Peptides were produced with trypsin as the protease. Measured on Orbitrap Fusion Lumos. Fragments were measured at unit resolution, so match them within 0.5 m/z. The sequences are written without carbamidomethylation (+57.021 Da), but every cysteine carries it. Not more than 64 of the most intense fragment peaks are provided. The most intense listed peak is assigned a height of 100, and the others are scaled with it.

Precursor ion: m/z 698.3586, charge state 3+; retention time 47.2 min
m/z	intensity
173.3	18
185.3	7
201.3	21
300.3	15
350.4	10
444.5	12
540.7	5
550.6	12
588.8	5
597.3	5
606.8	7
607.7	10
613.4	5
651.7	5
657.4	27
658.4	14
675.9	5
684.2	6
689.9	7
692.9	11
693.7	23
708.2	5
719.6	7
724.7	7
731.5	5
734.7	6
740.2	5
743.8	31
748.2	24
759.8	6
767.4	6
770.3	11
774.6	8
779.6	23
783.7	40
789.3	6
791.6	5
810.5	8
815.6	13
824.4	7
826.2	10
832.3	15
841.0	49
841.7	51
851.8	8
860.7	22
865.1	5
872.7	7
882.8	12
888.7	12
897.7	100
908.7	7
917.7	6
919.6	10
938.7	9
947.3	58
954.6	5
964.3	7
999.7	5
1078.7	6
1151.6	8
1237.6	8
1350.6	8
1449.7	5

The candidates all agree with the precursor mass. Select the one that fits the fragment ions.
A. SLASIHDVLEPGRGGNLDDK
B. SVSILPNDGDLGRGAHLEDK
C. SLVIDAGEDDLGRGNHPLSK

Answer: C
b and y ions matched to peaks: 3 for A, 3 for B and 12 for C.

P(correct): 0.99
Matched peaks: 444.5 -> y(4); 908.7 -> y(8); 1078.7 -> y(10); 597.3 -> y(11) 2+; 719.6 -> y(13) 2+; 783.7 -> y(15) 2+; 841.0 -> y(16) 2+; 897.7 -> y(17) 2+; 947.3 -> y(18) 2+; 201.3 -> b(2); 300.3 -> b(3); 734.7 -> y(7)-H2O; 774.6 -> y(15)-H2O 2+; 832.3 -> y(16)-H2O 2+; 888.7 -> y(17)-H2O 2+; 865.1 -> b(17)-H2O 2+; 173.3 -> a(2); 748.2 -> y(14) 2+ or b(15)-H2O 2+